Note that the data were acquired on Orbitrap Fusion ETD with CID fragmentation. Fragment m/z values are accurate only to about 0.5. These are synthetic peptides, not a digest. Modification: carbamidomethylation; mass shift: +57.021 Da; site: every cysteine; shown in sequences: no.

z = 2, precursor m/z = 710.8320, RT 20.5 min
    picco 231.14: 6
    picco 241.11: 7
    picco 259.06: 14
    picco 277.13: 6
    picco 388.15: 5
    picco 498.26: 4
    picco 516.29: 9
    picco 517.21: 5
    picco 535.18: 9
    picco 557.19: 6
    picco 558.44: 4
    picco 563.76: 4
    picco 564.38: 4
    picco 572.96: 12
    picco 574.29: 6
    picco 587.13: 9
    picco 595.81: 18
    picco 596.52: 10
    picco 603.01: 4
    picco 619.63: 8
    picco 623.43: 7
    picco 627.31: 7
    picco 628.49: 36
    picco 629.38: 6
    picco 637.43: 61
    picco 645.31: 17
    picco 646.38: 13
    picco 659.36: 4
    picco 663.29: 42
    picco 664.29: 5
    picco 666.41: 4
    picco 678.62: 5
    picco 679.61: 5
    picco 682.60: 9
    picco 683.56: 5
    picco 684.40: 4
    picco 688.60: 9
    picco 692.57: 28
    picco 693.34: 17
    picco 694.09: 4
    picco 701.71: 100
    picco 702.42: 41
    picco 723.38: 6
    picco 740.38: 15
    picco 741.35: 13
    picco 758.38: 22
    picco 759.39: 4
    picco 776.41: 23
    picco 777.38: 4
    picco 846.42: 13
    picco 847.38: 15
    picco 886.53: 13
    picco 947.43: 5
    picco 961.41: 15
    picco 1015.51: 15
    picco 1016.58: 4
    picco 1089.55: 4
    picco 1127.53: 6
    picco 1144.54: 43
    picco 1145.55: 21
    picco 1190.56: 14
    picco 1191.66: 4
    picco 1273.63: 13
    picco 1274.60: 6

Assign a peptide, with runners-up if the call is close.
1) TETQNALKEEEE, probability 99%

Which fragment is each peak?
b2 231.14 | y2-H2O 259.06 | y2 277.13 | y3-H2O 388.15 | y4 535.18 | b5-NH3 557.19 | b10²⁺ 572.96 | b5 574.29 | y10²⁺ 595.81 | b6-H2O 627.31 | b11-H2O²⁺ 628.49 | b11²⁺ 637.43 | b6 645.31 | y5 663.29 | y5+i 664.29 | precursor-H2O²⁺ 701.71 | b7-H2O 740.38 | b7 758.38 | y6 776.41 | y6+i 777.38 | y7 847.38 | b8 886.53 | y8 961.41 | b9 1015.51 | b9+i 1016.58 | y9 1089.55 | b10-NH3 1127.53 | b10 1144.54 | b10+i 1145.55 | y10 1190.56 | y10+i 1191.66 | b11 1273.63 | b11+i 1274.60

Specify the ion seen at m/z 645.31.
The annotation at m/z 645.31 is b6, which stands for the first 6 residues (TETQNA), charge 1+.

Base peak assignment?
That's precursor-H2O²⁺ at m/z 701.71, in other words the whole peptide after loss of water.

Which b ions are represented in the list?
b2, b5, b6, b7, b8, b9, b10 and b11.